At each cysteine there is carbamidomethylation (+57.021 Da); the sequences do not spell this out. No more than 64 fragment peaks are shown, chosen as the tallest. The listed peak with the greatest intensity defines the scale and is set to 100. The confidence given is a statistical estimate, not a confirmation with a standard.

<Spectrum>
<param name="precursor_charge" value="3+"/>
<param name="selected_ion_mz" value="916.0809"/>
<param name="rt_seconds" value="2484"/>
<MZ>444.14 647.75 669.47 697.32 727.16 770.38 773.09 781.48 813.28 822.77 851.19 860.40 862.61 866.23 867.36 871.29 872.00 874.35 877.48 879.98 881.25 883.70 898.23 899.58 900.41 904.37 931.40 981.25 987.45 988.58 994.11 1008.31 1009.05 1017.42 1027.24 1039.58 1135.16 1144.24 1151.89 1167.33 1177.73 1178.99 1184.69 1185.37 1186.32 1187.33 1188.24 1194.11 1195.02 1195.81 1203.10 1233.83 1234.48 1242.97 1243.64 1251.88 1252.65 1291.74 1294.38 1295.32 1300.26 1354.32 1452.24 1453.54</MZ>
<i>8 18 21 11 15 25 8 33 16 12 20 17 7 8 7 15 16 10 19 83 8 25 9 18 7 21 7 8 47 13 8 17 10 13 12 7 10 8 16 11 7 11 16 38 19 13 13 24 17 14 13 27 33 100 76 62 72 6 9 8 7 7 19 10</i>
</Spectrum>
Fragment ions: 444.14 y(4); 669.47 y(6) +PQ; 770.38 y(7) +T; 987.45 y(9) +GC; 647.75 y(12) 2+ +GSY; 697.32 y(13) 2+ +V; 781.48 y(15) 2+ +PA; 1017.42 y(20) 2+; 1144.24 y(22) 2+ +SS[+79.9663]; 898.23 b(9); 1027.24 b(10) +E; 1185.37 b(12) +GT; 879.98 b(18) 2+; 1151.89 b(23) 2+; 881.25 b(9)-NH3; 1167.33 b(12)-H2O; 871.29 b(18)-H2O 2+; 1203.10 b(25)-H3PO4 2+; 1242.97 b(25)-H2O 2+; 1291.74 b(26)-H2O 2+; 860.40 y(17) 2+ or b(19)-H3PO4 2+; 1251.88 b(25) 2+ or b(26)-H3PO4 2+; 883.70 prec-H3PO4 3+; 988.58 y(9) isotope; 1186.32 b(12) isotope
Potential peptides:
* TASISSS[+79.9663]PSEGTPAVGSYGCTPQSLPK | 50%
* TASISS[+79.9663]SPSEGTPAVGSYGCTPQSLPK | 15%
* TASIS[+79.9663]SSPSEGTPAVGSYGCTPQSLPK | 10%
* TASISSSPSEGT[+79.9663]PAVGSYGCTPQSLPK | 5%
From protein: La-related protein 1 (Larp1, Q6ZQ58)
Taxon: Mus musculus
Measured neutral mass: 2745.221 Da

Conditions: The specimen is from Mus musculus. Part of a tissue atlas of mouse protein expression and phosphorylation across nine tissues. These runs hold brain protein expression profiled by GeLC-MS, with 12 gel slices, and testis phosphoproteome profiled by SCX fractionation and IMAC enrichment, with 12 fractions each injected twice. Experimental condition: run type: fraction series; material: testis; extract: phosphopeptides, SCX-IMAC enrichment; fraction: 3. Proteins were cut into peptides with trypsin. Spectra were acquired by CID fragmentation; the instrument was LTQ Orbitrap. Expect fragment mass errors of up to 0.5 m/z.